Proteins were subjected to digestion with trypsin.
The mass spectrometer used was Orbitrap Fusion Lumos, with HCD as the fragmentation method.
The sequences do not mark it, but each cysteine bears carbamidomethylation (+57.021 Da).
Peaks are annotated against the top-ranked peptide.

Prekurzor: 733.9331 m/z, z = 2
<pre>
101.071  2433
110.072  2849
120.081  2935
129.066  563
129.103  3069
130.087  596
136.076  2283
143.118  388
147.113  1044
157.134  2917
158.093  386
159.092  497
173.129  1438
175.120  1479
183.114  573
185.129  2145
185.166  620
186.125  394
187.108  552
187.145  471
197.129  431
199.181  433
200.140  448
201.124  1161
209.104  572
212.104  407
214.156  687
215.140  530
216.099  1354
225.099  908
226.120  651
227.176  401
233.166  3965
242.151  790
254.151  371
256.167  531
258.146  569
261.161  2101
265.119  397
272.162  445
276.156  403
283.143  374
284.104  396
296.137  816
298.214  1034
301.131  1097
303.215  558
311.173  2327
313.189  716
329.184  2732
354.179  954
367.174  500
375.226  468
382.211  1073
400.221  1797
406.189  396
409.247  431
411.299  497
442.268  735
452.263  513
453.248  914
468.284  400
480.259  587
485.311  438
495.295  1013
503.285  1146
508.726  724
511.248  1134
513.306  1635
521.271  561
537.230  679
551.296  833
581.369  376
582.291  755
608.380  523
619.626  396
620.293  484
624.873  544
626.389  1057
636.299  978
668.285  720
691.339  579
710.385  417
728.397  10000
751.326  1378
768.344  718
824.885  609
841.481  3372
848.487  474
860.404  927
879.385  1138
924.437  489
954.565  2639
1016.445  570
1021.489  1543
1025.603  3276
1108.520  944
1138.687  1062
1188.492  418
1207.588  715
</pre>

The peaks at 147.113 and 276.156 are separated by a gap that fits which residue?
Observed 129.043, residue mass 129.043, matched to glutamate (E).

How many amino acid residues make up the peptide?
It contains 14 residues.

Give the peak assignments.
{"imm Q": 101.071, "y1-H2O": 129.103, "y1-NH3": 130.087, "y1": 147.113, "a2": 173.129, "b2-H2O": 183.114, "b2": 201.124, "y2-H2O": 258.146, "y2": 276.156, "int PQG": 283.143, "int LAL": 298.214, "b3-H2O": 311.173, "int QLA": 313.189, "b3": 329.184, "int PQGA": 354.179, "y3": 375.226, "int SQLA": 400.221, "int LALL": 411.299, "b4": 442.268, "int PQGAV": 453.248, "a5": 485.311, "b5-H2O": 495.295, "y5": 503.285, "b5": 513.306, "int PQGAVE": 582.291, "b6-H2O": 608.380, "y12-H2O²⁺": 624.873, "b6": 626.389, "y7-H2O": 710.385, "y7": 728.397, "y8": 841.481, "y9": 954.565, "y10": 1025.603, "y11": 1138.687}

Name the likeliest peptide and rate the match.
ISQLALLPQGAVEK
Probability correct: 99%
Close rivals: none close
Further peaks fit a co-eluting peptide: ALASHALSIFGDHQDVMACR (3+, m/z 733.69): y1 175.120, b2 185.129, b3 256.167, y3 406.189, b5 480.259, y4 537.230, b6 551.296, y5 636.299, y6 751.326, y7 879.385, y8 1016.445, y10 1188.492